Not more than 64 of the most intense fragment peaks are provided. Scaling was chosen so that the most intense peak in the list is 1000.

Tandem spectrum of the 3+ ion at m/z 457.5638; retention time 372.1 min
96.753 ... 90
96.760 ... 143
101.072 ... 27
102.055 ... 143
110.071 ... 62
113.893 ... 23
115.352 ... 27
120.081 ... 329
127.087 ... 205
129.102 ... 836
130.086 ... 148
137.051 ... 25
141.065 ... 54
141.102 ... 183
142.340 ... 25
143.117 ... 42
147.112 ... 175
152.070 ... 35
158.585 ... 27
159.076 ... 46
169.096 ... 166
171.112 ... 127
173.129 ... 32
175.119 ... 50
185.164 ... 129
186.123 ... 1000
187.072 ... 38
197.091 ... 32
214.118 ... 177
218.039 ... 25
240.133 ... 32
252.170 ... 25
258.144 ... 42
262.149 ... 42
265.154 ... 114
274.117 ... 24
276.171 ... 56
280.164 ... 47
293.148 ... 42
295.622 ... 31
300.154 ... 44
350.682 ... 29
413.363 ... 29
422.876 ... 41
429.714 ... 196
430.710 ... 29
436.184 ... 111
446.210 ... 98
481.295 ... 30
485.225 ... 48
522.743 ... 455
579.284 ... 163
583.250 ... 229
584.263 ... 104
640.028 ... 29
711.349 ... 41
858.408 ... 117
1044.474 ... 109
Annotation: {"y1": 147.112, "y3": 436.184, "y4": 583.250, "y5": 711.349, "y6": 858.408, "y6++": 429.714, "y8": 1044.474, "y8++": 522.743, "y9++": 579.284, "b2": 214.118, "y1-H2O": 129.102, "y1-NH3": 130.086, "y2-H2O": 258.144, "y7-H2O++": 485.225, "b2-NH3": 197.091, "a2": 186.123, "int IG-CO": 143.117, "int GE-CO": 159.076, "int IG": 171.112, "int GE": 187.072, "int FK": 276.171, "int IGE": 300.154, "immonium E": 102.055, "immonium F": 120.081}
Likeliest peptide: NVIGEFKFC(cam)EK, 99%
Modifications: carbamidomethylation on C9
Molecular formula: C62H95N15O18S
Precursor mass error: -0.3 ppm
Intensity explained: 69%
Cleavages seen: 7 of 10

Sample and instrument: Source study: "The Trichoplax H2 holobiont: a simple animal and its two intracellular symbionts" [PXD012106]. The analysed material came from Trichoplax sp. H2. Experimental condition: material: whole animals. For digestion, trypsin was used. Mass spectrometer: Q Exactive. Fragmentation method: HCD.